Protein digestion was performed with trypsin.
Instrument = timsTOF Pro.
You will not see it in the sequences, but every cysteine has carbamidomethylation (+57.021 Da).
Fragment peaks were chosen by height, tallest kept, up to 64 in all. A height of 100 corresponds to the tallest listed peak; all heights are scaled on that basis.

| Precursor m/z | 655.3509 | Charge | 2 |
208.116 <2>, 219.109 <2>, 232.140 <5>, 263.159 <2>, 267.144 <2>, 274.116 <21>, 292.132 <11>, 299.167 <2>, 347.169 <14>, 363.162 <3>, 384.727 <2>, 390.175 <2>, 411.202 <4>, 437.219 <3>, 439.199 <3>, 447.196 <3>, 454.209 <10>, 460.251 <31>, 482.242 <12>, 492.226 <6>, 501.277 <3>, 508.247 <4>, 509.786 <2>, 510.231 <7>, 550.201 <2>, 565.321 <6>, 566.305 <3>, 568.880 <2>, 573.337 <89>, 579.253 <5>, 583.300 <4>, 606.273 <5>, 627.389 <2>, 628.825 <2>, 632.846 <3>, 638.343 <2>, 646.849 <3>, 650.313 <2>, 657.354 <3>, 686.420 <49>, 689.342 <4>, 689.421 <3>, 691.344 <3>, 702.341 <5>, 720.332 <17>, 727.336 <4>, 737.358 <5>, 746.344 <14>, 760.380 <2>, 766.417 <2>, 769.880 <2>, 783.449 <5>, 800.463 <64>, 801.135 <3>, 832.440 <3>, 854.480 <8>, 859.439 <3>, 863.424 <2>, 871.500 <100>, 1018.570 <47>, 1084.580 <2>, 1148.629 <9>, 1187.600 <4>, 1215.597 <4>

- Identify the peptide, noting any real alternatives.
  1. GSFFANILIDGR: 99%

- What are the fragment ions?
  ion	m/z
y2	232.140
y3	347.169
y4	460.251
y5	573.337
y6	686.420
y7	800.463
y8	871.500
y9	1018.570
y9^2	509.786
b3	292.132
b4	439.199
b5	510.231
b7	737.358
y7-17	783.449
y8-17	854.480
y9-17^2	501.277
b3-18	274.116
b5-18	492.226
b6-18	606.273
b7-17	720.332
b8-18	832.440
a4	411.202
a5	482.242